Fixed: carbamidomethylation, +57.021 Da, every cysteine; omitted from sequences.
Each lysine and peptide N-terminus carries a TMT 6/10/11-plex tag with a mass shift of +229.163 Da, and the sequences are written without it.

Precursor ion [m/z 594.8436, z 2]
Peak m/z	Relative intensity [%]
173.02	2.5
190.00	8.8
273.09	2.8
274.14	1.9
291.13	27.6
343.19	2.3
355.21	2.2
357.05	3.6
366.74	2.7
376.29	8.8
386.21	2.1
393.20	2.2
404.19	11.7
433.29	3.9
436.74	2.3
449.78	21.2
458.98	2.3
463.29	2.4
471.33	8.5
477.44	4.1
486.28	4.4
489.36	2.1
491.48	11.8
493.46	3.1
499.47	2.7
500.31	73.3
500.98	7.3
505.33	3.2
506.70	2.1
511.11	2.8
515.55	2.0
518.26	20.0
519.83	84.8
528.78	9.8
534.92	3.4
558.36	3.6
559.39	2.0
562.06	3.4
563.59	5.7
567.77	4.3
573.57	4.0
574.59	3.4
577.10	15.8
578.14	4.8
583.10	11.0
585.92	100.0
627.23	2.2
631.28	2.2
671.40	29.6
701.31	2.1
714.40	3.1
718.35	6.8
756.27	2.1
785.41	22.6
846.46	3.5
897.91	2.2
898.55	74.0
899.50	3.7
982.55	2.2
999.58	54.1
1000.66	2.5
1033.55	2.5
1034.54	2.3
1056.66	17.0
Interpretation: LQSLNLTGN
Est. probability: 0.99
Calculated monoisotopic mass: 1187.6713 Da; Error: +1.1 ppm; Bonds covered: 8 of 8; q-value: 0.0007; Protein: Leucine-rich repeat-containing protein 47 (LRRC47, Q8N1G4); Position in protein: 155-163; Protein's organism: Homo sapiens; Cleavage: one end was not made by the enzyme; Order taken from the database: none
What each peak is: prec-H2O 2+ (585.92), b6 (898.55), b7 (999.58), b4 (671.40), y3 (291.13), b5 (785.41), y5 (518.26), b8 (1056.66), y4 (404.19), y2 (190.00), b2 (471.33), y7 (718.35), b6 13C (899.50), b3 (558.36), y8 (846.46), y3-H2O (273.09), y2-NH3 (173.02), b7 13C (1000.66), b1 (343.19), b7-NH3 (982.55), y6 (631.28), y4-H2O (386.21), y7-NH3 (701.31)

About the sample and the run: The sample was sourced from Homo sapiens. Experimental condition: run type: fraction series; strain: Jurkat; material: cells; health: T-cell acute lymphoblastic leukemia cell line; time: 4 hours; tmt channels: vehicle (DMSO) x3, ALV1 1 µM, ALV2 1 µM; fraction: 6. The proteins underwent trypsin digestion. MS/MS on Orbitrap Fusion Lumos, fragmentation by CID. Fragment masses are of low resolution, good to about 0.5 m/z.